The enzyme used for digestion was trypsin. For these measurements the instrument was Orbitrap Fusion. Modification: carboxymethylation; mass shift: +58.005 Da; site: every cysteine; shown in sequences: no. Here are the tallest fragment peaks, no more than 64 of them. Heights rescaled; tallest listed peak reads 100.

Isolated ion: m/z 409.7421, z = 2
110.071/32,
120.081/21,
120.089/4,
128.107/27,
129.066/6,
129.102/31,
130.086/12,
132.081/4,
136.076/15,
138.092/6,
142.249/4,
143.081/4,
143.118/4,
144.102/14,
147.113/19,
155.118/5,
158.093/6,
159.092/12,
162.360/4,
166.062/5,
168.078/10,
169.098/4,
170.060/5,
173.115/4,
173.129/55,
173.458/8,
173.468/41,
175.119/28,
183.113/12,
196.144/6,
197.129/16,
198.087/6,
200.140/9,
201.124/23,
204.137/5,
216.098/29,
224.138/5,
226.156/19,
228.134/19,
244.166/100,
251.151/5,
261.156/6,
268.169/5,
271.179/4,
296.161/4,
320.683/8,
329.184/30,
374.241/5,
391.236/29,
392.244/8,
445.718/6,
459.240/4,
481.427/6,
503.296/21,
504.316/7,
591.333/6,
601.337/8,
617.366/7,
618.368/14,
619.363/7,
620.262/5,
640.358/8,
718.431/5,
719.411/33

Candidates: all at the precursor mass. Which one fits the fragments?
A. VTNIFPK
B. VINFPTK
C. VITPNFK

A
Matched b and y ions per candidate: 7 for A, 2 for B and 2 for C.

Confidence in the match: 99%
Fragment assignments:
| m/z | ion |
|---|---|
| 120.081 | Imm-F |
| 129.102 | y1-H2O+ |
| 130.086 | y1-NH3+ |
| 147.113 | y1+ |
| 173.129 | a2+ |
| 183.113 | b2-H2O+ |
| 201.124 | b2+ |
| 226.156 | y2-H2O+ |
| 244.166 | y2+ |
| 329.184 | TNI internal |
| 391.236 | y3+ |
| 504.316 | y4+ |
| 601.337 | y5-NH3+ |
| 618.368 | y5+ |
| 719.411 | y6+ |